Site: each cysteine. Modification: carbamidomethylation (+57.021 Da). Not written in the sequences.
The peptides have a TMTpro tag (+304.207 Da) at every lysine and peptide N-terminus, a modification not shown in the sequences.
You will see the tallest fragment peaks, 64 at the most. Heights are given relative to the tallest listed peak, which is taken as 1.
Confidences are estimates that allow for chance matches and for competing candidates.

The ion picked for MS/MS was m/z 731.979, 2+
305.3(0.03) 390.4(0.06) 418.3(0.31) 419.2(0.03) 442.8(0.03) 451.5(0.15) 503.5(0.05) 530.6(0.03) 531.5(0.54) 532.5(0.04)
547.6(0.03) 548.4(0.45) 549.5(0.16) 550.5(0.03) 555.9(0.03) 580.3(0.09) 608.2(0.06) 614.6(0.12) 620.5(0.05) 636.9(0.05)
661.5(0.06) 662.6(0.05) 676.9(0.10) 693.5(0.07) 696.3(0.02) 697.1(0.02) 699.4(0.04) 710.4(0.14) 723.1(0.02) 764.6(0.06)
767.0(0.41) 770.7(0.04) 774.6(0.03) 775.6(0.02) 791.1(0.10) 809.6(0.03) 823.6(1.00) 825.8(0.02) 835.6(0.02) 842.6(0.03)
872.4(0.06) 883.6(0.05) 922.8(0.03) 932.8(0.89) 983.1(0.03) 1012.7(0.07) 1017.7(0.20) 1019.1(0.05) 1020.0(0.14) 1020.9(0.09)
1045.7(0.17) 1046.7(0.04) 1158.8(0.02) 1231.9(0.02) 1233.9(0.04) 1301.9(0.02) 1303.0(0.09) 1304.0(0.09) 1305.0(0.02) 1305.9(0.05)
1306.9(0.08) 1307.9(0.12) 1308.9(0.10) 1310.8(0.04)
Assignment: LIPAAIEK
Confidence in the match: 0.99
Chemical formula: C56[13C]14H121N11[15N]4O17
Monoisotopic mass: 1461.9416 Da
Explained intensity: 38%
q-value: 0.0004
Protein match: Liver carboxylesterase 1 (Ces1, Q8VCC2)
Protein's organism: Mus musculus
Neutral mass: 1461.943 Da
Ions assigned:
305.3(0.03) [?] 390.4(0.06) [a1] 418.3(0.31) [b1] 419.2(0.03) [b1 13C] 442.8(0.03) [?] 451.5(0.15) [y1] 503.5(0.05) [a2] 530.6(0.03) [?] 531.5(0.54) [b2] 532.5(0.04) [b2 13C]
547.6(0.03) [?] 548.4(0.45) [?] 549.5(0.16) [?] 550.5(0.03) [?] 555.9(0.03) [?] 580.3(0.09) [y2] 608.2(0.06) [?] 614.6(0.12) [?] 620.5(0.05) [?] 636.9(0.05) [?]
661.5(0.06) [?] 662.6(0.05) [?] 676.9(0.10) [?] 693.5(0.07) [y3] 696.3(0.02) [?] 697.1(0.02) [?] 699.4(0.04) [b4] 710.4(0.14) [?] 723.1(0.02) [precursor-H2O²⁺] 764.6(0.06) [y4]
767.0(0.41) [?] 770.7(0.04) [b5] 774.6(0.03) [?] 775.6(0.02) [?] 791.1(0.10) [?] 809.6(0.03) [?] 823.6(1.00) [?] 825.8(0.02) [?] 835.6(0.02) [?] 842.6(0.03) [?]
872.4(0.06) [?] 883.6(0.05) [b6] 922.8(0.03) [?] 932.8(0.89) [y6] 983.1(0.03) [?] 1012.7(0.07) [b7] 1017.7(0.20) [?] 1019.1(0.05) [?] 1020.0(0.14) [?] 1020.9(0.09) [?]
1045.7(0.17) [y7] 1046.7(0.04) [y7 13C] 1158.8(0.02) [?] 1231.9(0.02) [?] 1233.9(0.04) [?] 1301.9(0.02) [?] 1303.0(0.09) [?] 1304.0(0.09) [?] 1305.0(0.02) [?] 1305.9(0.05) [?]
1306.9(0.08) [?] 1307.9(0.12) [?] 1308.9(0.10) [?] 1310.8(0.04) [?]

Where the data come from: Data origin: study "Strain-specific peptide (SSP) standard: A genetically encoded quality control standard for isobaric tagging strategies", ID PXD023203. The sample material stems from Mus musculus. Conditions of this sample: material: liver; mixed channels: liver from 8 mouse strains (129S1/SvImJ, A/J, C57BL/6J, CAST/EiJ, NOD/ShiLtJ, NZO/HlLtJ, PWK/PhJ, WSB/EiJ). The proteins underwent trypsin digestion. Fragmentation: CID; instrument: Orbitrap Eclipse. MS2 resolution: low (0.5 m/z tolerance).